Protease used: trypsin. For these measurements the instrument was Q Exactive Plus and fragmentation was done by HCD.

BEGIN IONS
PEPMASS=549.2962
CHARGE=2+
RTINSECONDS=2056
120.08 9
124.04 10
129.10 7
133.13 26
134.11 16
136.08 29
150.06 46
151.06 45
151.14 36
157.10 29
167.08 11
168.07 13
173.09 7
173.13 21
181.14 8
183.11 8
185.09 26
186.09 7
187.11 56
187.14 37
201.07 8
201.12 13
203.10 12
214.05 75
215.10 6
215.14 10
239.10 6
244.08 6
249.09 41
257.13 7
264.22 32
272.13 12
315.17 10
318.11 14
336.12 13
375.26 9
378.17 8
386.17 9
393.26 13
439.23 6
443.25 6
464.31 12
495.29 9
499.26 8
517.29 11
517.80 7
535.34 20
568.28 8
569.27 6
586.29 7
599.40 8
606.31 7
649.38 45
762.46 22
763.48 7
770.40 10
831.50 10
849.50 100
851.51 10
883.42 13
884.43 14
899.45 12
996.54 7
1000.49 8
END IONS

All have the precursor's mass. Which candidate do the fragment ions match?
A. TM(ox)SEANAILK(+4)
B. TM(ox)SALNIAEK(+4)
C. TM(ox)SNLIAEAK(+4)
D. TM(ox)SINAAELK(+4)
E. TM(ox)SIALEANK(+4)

Answer: D, TM(ox)SINAAELK(+4).

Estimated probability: 99%
Fragment ions:
151.14 y1 +K(+4)
264.22 y2 +L
393.26 y3 +E
464.31 y4 +A
535.34 y5 +A
649.38 y6 +N
762.46 y7 +I
849.50 y8 +S
996.54 y9 +M(ox)
249.09 b2 +TM(ox)
336.12 b3 +S
133.13 y1-H2O
134.11 y1-NH3
375.26 y3-H2O
831.50 y8-H2O
185.09 b2-CH4SO
272.13 b3-CH4SO
318.11 b3-H2O
517.29 precursor-CH4SO^2+
257.13 internal NAA
386.17 internal NAAE